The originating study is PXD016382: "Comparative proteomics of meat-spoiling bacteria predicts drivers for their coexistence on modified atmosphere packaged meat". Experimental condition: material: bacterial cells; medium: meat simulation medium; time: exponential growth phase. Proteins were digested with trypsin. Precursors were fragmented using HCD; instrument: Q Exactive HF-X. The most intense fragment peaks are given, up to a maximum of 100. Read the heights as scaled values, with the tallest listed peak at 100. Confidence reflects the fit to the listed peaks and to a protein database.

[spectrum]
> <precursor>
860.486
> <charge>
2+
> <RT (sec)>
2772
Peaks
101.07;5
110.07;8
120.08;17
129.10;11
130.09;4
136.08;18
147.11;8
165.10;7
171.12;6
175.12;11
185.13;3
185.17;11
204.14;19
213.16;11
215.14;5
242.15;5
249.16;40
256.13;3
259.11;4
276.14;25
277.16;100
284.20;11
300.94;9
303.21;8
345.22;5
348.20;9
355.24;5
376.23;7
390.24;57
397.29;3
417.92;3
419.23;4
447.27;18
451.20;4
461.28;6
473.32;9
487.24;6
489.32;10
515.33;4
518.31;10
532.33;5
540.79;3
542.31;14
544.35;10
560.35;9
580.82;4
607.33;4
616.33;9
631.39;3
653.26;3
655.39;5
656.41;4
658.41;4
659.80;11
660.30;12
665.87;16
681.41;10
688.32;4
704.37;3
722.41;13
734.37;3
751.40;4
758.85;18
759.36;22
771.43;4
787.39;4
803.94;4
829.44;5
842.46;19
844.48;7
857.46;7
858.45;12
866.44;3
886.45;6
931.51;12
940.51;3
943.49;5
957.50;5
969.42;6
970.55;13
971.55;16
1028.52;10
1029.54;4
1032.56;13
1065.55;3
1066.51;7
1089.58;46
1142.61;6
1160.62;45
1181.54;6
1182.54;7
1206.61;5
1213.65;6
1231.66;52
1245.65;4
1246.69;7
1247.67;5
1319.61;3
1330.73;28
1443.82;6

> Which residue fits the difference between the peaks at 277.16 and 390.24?
Gap: 113.08 | Match: leucine or isoleucine (L/I) | Residue mass: 113.08

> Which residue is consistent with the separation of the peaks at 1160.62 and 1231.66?
The distance between the peaks is 71.04, which fits the residue mass of alanine (A), 71.04.

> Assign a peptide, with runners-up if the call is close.
LYIVAAGTSYHAGLVGK (confidence 0.99)

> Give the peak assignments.
b2 277.16
b3 390.24
y13 1231.66
y11 1089.58
y12 1160.62
a2 249.16
y14 1330.73
y2 204.14
internal-YIVA 447.27
immonium Y 136.08
y14^2 665.87
y10 1032.56
y15^2 722.41
y9 931.51
internal-IVA 284.20
internal-IV 213.16
y1-H2O 129.10
internal-IV-CO 185.17
y7 681.41
y6 544.35
b4 489.32
y13^2 616.33
y5 473.32
b5 560.35
y3 303.21
immonium H 110.07
y1 147.11
internal-YIV 376.23
y8 844.48
y12-H2O 1142.61
internal-VA 171.12
y15 1443.82
y13-H2O 1213.65
internal-VAA 242.15
internal-IVAA 355.24
y16^2 803.94
y12^2 580.82
y1-NH3 130.09
y13-H2O^2 607.33
b6 631.39
Apparently also in the isolation window: SDPTHDAEDATAFWR [z=2] - y1 175.12, b6 653.26, y6 751.40, y9 1066.51, y10 1181.54